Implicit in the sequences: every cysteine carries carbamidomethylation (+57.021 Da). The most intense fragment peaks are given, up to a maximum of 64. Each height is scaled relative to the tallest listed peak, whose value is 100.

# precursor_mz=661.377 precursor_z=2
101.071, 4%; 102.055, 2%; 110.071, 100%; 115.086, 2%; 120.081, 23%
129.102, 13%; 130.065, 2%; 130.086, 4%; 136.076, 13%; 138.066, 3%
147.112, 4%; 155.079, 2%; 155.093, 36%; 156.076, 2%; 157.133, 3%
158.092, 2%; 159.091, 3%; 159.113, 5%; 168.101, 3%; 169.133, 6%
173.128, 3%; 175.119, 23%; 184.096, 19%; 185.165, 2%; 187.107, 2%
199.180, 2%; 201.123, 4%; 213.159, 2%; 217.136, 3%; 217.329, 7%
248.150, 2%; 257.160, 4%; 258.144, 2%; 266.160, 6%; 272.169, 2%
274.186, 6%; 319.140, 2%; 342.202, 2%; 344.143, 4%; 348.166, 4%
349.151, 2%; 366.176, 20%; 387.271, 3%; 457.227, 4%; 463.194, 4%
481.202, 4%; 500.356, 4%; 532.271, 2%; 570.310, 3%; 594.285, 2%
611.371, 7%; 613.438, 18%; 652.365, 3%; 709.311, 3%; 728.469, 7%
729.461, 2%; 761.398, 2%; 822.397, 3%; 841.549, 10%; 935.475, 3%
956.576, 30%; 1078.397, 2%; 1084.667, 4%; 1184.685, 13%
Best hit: HK(succ)DIDILIVR (prob. 0.99)
Molecular formula: C59H100N16O18 | Calculated mass: 1320.7402 Da | Matched intensity: 58% | Backbone bonds with an ion: 9 of 9 | Protein: Isocitrate dehydrogenase [NAD] subunit gamma 1, mitochondrial (Idh3g, P70404) | Protein's organism: Mus musculus | Order taken from the database: none
Matched peaks: y1 = 175.119 | y2 = 274.186 | y3 = 387.271 | y4 = 500.356 | y5 = 613.438 | y6 = 728.469 | y7 = 841.549 | y8 = 956.576 | y9 = 1184.685 | b2 = 366.176 | b3 = 481.202 | b4 = 594.285 | b5 = 709.311 | b6 = 822.397 | b7 = 935.475 | y1-NH3 = 158.092 | y2-NH3 = 257.160 | b2-H2O = 348.166 | b2-NH3 = 349.151 | b3-H2O = 463.194 | precursor-H2O^2 = 652.365 | int. IV-CO = 185.165 | int. IV = 213.159 | int. IDI = 342.202 | int. K(succ)D = 344.143 | int. K(succ)DI = 457.227 | Imm-H = 110.071

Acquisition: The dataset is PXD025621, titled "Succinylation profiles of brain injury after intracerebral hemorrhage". Organism: Mus musculus. Brain tissue lysed in urea buffer with nicotinamide and trichostatin A, trypsin-digested, succinyllysine peptides enriched with antibody beads, C18 ZipTip desalting; EASY-nLC 1200 reverse-phase gradient, Q Exactive HF(-X) data-dependent HCD, label-free quantification. Conditions of this sample: strain: C57BL/6; material: brain tissue; treatment: sham (saline injection); time: 3 days after surgery; extract: succinyllysine-enriched peptides. The digestion used trypsin. Note that the data were acquired on Q Exactive HF with HCD fragmentation.